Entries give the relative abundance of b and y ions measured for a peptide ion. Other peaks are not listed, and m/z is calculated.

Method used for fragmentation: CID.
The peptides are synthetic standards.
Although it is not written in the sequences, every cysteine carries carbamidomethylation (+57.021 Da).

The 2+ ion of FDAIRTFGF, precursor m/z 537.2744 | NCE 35
(166.086 13) y1
(223.108 34) y2
(263.103 47) b2
(314.166 9) y5^2
(334.140 29) b3
(370.176 2) y3
(370.708 10) y6^2
(406.227 24) y7^2
(426.224 15) b7^2
(447.224 24) b4
(454.735 82) b8^2
(463.740 38) y8^2
(471.224 29) y4
(603.325 9) b5
(627.325 76) y5
(704.373 10) b6
(740.409 32) y6
(811.446 100) y7
(851.441 63) b7
(908.462 36) b8
(926.473 16) y8

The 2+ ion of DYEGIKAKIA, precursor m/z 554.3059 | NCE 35
(203.139 7) y2
(279.098 14) b2
(331.234 2) y3
(350.739 3) y7^2
(402.271 5) y4
(408.140 6) b3
(415.261 14) y8^2
(453.240 4) b8^2
(465.162 10) b4
(496.792 34) y9^2
(509.782 100) b9^2
(530.366 17) y5
(578.246 7) b5
(643.450 5) y6
(700.472 27) y7
(706.341 2) b6
(777.378 8) b7
(829.514 14) y8
(905.473 36) b8

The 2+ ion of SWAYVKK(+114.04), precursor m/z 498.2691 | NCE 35
(261.156 5) y1
(274.119 58) b2
(345.156 20) b3
(361.713 1) y5^2
(389.251 11) y2
(454.753 4) y6^2
(488.319 18) y3
(508.219 4) b4
(607.287 6) b5
(651.382 38) y4
(722.420 100) y5
(735.382 1) b6

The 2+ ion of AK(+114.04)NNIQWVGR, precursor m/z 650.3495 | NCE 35
(232.140 52) y2
(314.182 24) b2
(328.180 2) b5^2
(331.209 39) y3
(428.225 14) b3
(485.249 10) b7^2
(493.762 2) y8^2
(517.288 100) y4
(534.783 2) b8^2
(542.268 9) b4
(563.294 1) b9^2
(614.831 22) y9^2
(645.347 17) y5
(655.352 4) b5
(758.431 28) y6
(783.411 40) b6
(872.474 29) y7
(969.490 32) b7
(986.517 99) y8
(1068.558 67) b8
(1125.580 7) b9

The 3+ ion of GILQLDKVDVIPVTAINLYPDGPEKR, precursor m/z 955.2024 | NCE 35
(293.669 2) y5^2
(303.214 8) y2
(351.182 3) y6^2
(399.709 3) y7^2
(412.255 5) b4
(481.241 3) y8^2
(525.340 7) b5
(529.309 2) y4
(541.316 2) b10^2
(586.331 100) y5
(594.804 6) y10^2
(597.858 6) b11^2
(640.366 6) b6
(646.385 4) b12^2
(651.346 5) y11^2
(686.865 1) y12^2
(695.919 3) b13^2
(701.358 6) y6
(737.388 7) y13^2
(746.443 3) b14^2
(768.461 4) b7
(781.961 6) b15^2
(786.923 3) y14^2
(798.410 83) y7
(835.449 26) y15^2
(838.503 3) b16^2
(867.530 16) b8
(891.991 6) y16^2
(895.525 4) b17^2
(941.525 7) y17^2
(961.474 12) y8
(982.557 11) b9
(999.039 12) y18^2
(1048.573 15) y19^2
(1074.558 17) y9
(1081.625 26) b10
(1112.620 15) y20^2
(1170.134 18) y21^2
(1188.601 26) y10
(1194.709 96) b11
(1226.676 10) y22^2
(1281.197 1) b24^2
(1290.705 2) y23^2
(1291.762 1) b12
(1301.685 10) y11
(1347.247 1) y24^2
(1372.722 6) y12
(1390.830 7) b13
(1473.770 6) y13
(1491.878 3) b14
(1562.915 5) b15
(1572.838 1) y14
(1669.891 8) y15
(1675.999 4) b16
(1790.042 2) b17
(1903.126 1) b18

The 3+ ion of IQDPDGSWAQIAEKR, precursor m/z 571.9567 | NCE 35
(242.150 7) b2
(303.214 2) y2
(357.177 5) b3
(372.722 1) y6^2
(630.820 3) y11^2
(679.347 44) y12^2
(736.860 100) y13^2
(800.889 10) y14^2

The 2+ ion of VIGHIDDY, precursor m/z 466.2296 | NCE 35
(182.081 28) y1
(213.160 21) b2
(297.108 15) y2
(375.693 12) b7^2
(407.240 6) b4
(412.135 3) y3
(416.695 3) y7^2
(520.324 9) b5
(525.219 4) y4
(635.351 22) b6
(719.299 100) y6
(750.378 60) b7
(832.384 11) y7

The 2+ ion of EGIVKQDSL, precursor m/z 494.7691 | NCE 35
(187.071 4) b2
(219.134 9) y2
(300.155 9) b3
(334.161 2) y3
(345.195 2) y6^2
(399.224 7) b4
(401.737 4) y7^2
(429.222 14) b8^2
(462.219 8) y4
(590.314 100) y5
(655.377 1) b6
(689.383 34) y6
(770.404 4) b7
(802.467 2) y7
(857.436 7) b8

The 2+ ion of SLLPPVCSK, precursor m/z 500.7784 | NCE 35
(201.123 21) b2
(314.207 42) b3
(344.178 24) y6^2
(400.720 33) y7^2
(411.260 2) b4
(590.297 2) y5
(687.349 100) y6
(800.433 12) y7

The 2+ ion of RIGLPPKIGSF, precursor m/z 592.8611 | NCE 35
(253.118 14) y2
(269.179 4) b5^2
(270.192 2) b2
(276.163 1) y5^2
(310.140 5) y3
(317.705 1) b6^2
(327.214 5) b3
(381.753 6) b7^2
(423.224 10) y4
(429.758 35) y8^2
(438.295 48) b8^2
(440.298 100) b4
(458.269 5) y9^2
(466.806 18) b9^2
(510.322 38) b10^2
(514.811 2) y10^2
(537.351 18) b5
(551.319 5) y5
(634.404 3) b6
(648.372 7) y6
(745.424 46) y7
(762.498 54) b7
(858.508 2) y8
(875.583 14) b8
(915.530 2) y9
(932.604 4) b9
(1019.636 6) b10
(1028.614 3) y10